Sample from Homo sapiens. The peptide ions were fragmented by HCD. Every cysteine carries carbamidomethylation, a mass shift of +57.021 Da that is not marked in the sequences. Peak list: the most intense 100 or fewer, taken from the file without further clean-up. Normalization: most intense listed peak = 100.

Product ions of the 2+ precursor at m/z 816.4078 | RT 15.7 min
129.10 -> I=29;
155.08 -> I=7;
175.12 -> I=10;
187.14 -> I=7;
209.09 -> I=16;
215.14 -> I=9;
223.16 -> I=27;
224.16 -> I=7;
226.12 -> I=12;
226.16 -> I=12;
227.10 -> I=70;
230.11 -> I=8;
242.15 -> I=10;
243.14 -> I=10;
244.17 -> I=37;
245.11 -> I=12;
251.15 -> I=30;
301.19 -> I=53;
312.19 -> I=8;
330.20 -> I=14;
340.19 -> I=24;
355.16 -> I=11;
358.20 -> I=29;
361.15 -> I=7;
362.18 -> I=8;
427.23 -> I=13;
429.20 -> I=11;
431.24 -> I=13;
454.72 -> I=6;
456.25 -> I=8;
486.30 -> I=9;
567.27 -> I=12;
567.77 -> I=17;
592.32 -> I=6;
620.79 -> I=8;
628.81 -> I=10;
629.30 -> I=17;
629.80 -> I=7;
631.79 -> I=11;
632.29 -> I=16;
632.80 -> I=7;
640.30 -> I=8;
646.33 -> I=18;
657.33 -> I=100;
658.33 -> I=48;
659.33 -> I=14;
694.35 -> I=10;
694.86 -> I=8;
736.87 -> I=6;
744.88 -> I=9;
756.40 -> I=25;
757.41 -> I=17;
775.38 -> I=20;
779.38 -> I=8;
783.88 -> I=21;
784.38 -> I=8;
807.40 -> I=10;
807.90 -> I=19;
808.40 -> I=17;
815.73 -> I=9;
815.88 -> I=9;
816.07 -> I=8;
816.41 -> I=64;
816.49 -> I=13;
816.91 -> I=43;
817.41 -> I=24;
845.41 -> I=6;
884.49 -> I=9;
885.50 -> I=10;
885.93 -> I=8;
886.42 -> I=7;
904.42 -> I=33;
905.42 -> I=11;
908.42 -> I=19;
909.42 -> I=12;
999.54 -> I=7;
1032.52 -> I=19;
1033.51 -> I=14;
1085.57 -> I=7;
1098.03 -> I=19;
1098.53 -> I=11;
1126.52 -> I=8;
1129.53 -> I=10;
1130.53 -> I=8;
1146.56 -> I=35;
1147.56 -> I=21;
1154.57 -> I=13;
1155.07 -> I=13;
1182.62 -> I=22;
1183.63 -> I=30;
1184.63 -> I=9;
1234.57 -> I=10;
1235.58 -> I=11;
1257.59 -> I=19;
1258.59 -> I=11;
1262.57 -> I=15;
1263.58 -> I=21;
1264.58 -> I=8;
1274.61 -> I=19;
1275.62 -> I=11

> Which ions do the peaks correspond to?
244.17 is y2 +PK, 301.19 is y3 +G, 486.30 is y5 +GK, 646.33 is y6 +C, 775.38 is y7 +E, 904.42 is y8 +E, 1032.52 is y9 +K, 1146.56 is y10 +N, 1274.61 is y11 +Q, 694.35 is y12++ +L, 744.88 is y13++ +T, 245.11 is b2 +[Acetyl]-TT, 358.20 is b3 +L, 129.10 is y1-H2O, 226.16 is y2-H2O, 886.42 is y8-H2O, 1129.53 is y10-NH3, 1257.59 is y11-NH3, 628.81 is y11-H2O++, 227.10 is b2-H2O, 340.19 is b3-H2O, 330.20 is a3, 807.40 is parent-H2O++, 807.90 is parent-NH3++, 243.14 is internal-GKG, 694.86 is y12++ isotope, 808.40 is parent-NH3++ isotope, 905.42 is y8 isotope, 1033.51 is y9 isotope, 1130.53 is y10-NH3 isotope, 1147.56 is y10 isotope, 1258.59 is y11-NH3 isotope, 1275.62 is y11 isotope

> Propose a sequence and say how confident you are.
[Acetyl]-TTLQNKEECGKGPK, secure
Looks chimeric with: HLEQRDEPQEPSNKVPEQQR/3 at m/z 815.40, with 175.12 is y1, 251.15 is b2, 431.24 is y3, 657.33 is y5, 756.40 is y6, 779.38 is b6, 884.49 is y7, 908.42 is b7, 1085.57 is y9, 1182.62 is y10, 1262.57 is b10